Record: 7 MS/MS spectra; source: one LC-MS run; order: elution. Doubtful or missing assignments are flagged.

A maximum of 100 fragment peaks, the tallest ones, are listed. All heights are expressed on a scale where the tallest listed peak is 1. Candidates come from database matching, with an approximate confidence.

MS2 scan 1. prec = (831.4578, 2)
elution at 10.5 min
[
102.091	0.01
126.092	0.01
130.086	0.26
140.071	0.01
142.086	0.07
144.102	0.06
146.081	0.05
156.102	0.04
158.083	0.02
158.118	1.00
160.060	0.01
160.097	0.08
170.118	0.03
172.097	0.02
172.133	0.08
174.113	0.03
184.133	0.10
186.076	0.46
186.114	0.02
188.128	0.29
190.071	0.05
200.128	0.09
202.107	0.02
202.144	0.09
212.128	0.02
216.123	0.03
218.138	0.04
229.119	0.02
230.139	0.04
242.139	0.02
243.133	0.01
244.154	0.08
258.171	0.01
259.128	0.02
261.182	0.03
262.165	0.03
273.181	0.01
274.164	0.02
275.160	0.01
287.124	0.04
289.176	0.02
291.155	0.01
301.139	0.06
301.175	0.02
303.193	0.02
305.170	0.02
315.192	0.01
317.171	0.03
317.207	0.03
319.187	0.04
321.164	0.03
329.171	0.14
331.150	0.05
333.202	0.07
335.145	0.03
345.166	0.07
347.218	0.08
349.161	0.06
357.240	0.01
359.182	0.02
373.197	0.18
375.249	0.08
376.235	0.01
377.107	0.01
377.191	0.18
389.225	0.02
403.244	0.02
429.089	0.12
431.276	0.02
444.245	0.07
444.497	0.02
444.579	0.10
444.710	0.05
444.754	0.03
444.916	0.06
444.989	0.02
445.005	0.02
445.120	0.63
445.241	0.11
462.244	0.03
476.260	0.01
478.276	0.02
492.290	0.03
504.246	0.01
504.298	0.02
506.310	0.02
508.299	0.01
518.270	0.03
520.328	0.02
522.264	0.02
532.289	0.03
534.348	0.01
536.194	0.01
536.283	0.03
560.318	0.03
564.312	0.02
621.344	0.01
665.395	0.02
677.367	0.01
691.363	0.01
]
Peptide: unknown

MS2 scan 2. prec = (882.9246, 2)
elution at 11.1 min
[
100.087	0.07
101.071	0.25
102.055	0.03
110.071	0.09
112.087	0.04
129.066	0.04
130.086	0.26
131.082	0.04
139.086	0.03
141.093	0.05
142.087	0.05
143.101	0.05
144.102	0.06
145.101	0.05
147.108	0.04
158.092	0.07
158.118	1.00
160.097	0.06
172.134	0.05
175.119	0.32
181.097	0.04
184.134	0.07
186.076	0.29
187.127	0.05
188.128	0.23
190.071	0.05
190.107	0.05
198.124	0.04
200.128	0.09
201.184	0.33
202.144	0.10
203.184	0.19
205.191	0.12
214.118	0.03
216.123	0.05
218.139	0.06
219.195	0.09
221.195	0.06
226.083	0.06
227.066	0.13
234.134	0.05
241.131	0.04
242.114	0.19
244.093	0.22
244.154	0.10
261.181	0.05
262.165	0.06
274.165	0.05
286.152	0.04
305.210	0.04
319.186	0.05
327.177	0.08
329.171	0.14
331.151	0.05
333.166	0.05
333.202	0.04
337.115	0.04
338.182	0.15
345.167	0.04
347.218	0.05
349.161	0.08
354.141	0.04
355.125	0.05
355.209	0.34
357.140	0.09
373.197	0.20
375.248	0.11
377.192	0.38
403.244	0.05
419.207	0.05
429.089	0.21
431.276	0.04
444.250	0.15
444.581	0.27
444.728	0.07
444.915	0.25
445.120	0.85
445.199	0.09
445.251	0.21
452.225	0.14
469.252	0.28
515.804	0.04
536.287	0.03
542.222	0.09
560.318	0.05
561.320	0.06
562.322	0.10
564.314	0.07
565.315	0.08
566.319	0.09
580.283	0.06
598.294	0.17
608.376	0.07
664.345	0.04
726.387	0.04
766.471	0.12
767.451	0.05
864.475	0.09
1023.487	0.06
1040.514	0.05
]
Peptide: unknown

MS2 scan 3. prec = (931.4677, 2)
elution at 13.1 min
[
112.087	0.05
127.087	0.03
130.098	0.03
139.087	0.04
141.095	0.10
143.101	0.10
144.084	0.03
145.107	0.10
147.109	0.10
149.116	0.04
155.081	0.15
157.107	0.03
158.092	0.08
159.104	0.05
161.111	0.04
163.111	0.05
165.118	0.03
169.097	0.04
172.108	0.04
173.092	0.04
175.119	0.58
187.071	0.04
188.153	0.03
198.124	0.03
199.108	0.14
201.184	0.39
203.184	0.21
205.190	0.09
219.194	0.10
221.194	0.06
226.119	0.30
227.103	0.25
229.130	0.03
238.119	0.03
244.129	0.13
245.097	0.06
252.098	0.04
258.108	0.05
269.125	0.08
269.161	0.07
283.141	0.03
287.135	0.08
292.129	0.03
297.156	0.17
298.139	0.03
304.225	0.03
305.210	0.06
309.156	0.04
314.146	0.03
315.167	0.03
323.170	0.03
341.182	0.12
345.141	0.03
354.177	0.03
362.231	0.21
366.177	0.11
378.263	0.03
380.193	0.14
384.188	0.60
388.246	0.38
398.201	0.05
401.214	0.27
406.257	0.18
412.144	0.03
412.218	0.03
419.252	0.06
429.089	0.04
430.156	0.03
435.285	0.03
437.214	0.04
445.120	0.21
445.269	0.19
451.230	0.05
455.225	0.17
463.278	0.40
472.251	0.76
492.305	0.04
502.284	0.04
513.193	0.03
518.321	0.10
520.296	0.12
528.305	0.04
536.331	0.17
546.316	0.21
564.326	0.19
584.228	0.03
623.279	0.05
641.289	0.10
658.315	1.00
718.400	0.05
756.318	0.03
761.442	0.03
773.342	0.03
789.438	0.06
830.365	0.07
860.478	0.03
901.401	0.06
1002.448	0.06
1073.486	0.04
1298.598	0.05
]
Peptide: [+304.2054]-TGTPGAATAGDGEAPER (highly likely, 90%)
Mass error: +4.7 ppm; Bonds covered: 13 of 16
Ion assignments: 175.12 = y1, 401.21 = y3, 472.25 = y4, 658.32 = y6, 773.34 = y7, 830.37 = y8, 901.40 = y9, 1002.45 = y10, 1073.49 = y11, 1298.60 = y14, 406.26 = b1, 463.28 = b2, 564.33 = b3, 718.40 = b5, 789.44 = b6, 860.48 = b7, 157.11 = y1-H2O, 158.09 = y1-NH3, 287.14 = y2-NH3, 384.19 = y3-NH3, 455.23 = y4-NH3, 641.29 = y6-NH3, 756.32 = y7-NH3, 445.27 = b2-H2O, 546.32 = b3-H2O, 378.26 = a1, 435.29 = a2, 536.33 = a3, 761.44 = a6, 127.09 = internal PG-CO, 155.08 = internal PG, 169.10 = internal AP, 173.09 = internal AT, 187.07 = internal GE, 199.11 = internal TP, 226.12 = internal PGA, 227.10 = internal PE, 244.13 = internal AAT, 258.11 = internal GEA, 297.16 = internal PGAA, 298.14 = internal EAP, 315.17 = internal AATA, 345.14 = internal TAGD, 398.20 = internal PGAAT, 112.09 = imm(R-NH3), 305.21 = tag ion

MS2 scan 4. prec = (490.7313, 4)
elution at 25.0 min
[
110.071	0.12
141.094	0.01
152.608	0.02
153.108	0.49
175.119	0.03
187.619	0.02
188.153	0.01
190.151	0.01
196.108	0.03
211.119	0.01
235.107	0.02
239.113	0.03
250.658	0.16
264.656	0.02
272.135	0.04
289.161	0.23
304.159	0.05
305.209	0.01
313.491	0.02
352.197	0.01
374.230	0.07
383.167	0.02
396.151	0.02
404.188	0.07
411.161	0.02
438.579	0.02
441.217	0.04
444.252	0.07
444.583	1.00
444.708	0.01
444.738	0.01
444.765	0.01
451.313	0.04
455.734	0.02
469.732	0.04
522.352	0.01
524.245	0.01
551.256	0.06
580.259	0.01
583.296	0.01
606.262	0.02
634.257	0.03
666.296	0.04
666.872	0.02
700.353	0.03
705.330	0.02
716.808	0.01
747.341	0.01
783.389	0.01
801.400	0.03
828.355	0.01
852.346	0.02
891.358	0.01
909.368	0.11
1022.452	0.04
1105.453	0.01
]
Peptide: none found

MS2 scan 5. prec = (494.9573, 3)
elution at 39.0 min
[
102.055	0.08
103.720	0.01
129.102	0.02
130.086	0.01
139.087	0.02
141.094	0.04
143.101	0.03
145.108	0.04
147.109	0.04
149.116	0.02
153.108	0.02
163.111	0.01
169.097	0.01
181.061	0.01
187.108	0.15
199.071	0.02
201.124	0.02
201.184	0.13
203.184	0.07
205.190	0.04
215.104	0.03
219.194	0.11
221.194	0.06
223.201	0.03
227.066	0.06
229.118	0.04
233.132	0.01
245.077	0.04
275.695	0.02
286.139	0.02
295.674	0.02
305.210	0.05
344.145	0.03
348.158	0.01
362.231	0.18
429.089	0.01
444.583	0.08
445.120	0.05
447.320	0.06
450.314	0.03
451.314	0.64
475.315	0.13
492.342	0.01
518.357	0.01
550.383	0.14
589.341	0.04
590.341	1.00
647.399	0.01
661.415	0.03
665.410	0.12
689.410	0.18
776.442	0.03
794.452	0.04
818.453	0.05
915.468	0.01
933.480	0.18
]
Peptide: [+304.2054]-GLDVEDVK[+304.2054] (almost certain, 99%)
Mass error: -3.4 ppm; Bonds covered: 7 of 7
Ion assignments: 451.31 = y1, 550.38 = y2, 275.70 = y2²⁺, 665.41 = y3, 794.45 = y4, 362.23 = b1, 475.32 = b2, 590.34 = b3, 689.41 = b4, 818.45 = b5, 933.48 = b6, 647.40 = y3-H2O, 776.44 = y4-H2O, 915.47 = b6-H2O, 447.32 = a2, 661.42 = a4, 187.11 = internal DV-CO, 201.12 = internal LD-CO, 215.10 = internal DV, 227.07 = internal ED-H2O, 229.12 = internal LD, 245.08 = internal ED, 344.15 = internal DVE, 102.06 = imm(E), 305.21 = tag ion

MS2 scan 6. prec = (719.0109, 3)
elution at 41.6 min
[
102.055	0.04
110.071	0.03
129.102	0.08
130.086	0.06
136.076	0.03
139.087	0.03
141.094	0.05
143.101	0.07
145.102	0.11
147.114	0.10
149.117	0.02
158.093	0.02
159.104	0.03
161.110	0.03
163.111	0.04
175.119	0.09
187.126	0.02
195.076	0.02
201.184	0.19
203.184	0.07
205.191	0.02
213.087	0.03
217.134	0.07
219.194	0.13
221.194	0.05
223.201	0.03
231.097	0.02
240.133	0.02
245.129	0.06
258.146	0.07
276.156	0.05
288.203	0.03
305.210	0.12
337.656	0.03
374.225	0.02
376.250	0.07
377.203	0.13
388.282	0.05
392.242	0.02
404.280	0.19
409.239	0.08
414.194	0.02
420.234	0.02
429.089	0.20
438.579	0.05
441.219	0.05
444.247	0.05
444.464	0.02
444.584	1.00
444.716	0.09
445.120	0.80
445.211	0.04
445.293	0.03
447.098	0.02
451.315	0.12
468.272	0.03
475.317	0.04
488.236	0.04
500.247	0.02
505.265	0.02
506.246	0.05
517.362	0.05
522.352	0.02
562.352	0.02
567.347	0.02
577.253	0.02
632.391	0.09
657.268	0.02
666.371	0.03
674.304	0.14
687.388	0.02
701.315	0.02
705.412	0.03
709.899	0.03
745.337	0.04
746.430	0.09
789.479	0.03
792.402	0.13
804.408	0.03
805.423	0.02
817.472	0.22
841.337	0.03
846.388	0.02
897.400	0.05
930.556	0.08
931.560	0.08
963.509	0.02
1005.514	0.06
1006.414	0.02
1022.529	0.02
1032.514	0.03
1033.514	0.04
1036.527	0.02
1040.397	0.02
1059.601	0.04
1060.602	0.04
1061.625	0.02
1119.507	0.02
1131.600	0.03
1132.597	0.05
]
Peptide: [+42.0106]-SDDK[+304.2054]PFLC[+57.0215]TAPGC[+57.0215]GQR (highly likely, 90%)
Mass error: -1.5 ppm; Bonds covered: 8 of 15
Ion assignments: 175.12 = y1, 577.25 = y5, 674.30 = y6, 337.66 = y6²⁺, 745.34 = y7, 846.39 = y8, 1006.41 = y9, 1119.51 = y10, 792.40 = b4, 1036.53 = b6, 158.09 = y1-NH3, 657.27 = y6-NH3, 1131.60 = b7-H2O, 1132.60 = b7-NH3, 102.06 = a1, 305.21 = tag ion

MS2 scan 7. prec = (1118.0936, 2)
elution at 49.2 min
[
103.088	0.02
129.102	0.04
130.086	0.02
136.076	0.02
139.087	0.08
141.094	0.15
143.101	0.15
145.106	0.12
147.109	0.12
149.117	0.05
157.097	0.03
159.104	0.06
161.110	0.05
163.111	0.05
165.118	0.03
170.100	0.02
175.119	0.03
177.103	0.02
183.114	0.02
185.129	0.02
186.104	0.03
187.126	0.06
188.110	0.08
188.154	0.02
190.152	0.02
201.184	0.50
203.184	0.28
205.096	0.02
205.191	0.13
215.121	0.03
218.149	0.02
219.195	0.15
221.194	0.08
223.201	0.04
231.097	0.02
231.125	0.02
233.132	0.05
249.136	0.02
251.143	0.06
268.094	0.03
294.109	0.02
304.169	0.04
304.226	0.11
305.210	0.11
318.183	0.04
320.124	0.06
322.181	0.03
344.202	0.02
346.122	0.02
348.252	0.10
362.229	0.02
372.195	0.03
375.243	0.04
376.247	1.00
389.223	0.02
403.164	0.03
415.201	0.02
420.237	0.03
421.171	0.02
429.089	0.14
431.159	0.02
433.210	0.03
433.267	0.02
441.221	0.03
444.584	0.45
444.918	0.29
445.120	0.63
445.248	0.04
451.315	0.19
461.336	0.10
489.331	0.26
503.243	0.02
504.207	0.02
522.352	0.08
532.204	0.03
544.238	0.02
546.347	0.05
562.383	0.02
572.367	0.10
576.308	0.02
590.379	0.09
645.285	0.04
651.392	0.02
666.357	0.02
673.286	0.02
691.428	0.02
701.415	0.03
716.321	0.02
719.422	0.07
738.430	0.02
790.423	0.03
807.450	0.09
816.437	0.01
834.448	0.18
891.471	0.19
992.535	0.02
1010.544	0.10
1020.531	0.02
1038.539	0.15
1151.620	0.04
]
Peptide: none found

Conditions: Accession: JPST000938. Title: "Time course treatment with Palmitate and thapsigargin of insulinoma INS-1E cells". Source species: Rattus rattus. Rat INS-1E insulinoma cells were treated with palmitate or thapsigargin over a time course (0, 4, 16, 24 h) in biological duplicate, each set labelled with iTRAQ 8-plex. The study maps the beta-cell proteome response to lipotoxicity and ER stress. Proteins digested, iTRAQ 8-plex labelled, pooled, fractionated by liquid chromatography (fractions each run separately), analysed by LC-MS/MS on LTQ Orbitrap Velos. Conditions of this sample: material: INS-1E insulinoma cells; strain: INS-1E. enzyme=trypsin. Spectra were recorded on LTQ Orbitrap Velos using HCD fragmentation.